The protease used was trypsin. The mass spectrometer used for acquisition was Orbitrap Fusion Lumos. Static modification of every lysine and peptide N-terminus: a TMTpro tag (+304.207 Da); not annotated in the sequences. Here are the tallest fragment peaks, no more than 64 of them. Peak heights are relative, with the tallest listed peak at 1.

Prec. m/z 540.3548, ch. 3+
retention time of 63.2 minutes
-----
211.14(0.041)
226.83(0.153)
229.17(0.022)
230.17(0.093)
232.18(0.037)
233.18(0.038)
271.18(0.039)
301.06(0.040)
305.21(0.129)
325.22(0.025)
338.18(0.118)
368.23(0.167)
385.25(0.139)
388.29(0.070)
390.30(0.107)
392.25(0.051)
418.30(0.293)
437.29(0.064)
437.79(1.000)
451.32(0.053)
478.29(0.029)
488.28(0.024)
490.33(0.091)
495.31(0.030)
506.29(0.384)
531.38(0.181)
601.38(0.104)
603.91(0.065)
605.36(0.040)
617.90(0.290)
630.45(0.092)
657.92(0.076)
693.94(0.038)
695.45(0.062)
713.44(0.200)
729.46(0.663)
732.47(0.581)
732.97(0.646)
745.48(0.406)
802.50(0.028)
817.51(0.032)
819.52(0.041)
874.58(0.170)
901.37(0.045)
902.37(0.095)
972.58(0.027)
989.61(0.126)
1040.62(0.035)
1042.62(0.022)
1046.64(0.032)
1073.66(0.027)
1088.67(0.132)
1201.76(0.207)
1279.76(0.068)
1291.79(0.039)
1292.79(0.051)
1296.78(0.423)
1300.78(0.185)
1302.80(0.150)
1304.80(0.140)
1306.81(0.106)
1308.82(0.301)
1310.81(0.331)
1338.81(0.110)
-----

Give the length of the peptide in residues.
9 residues in total.

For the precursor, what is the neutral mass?
It is 1618.043 Da, since (m/z − 1.00728) × 3 gives that value.

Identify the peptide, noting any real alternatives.
#1 ILVDGKPLR (confidence 0.99)

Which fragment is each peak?
y2-NH3 (271.18), cleaved tag (305.21), y3-NH3 (368.23), y3 (385.25), a1 (390.30), b1 (418.30), y5^2 (437.79), y6^2 (495.31), b2 (531.38), y8^2 (601.38), internal DGK (605.36), b6^2 (617.90), b3 (630.45), b4 (745.48), b5 (802.50), y5 (874.58), y6-NH3 (972.58), y6 (989.61), y7 (1088.67), y8 (1201.76)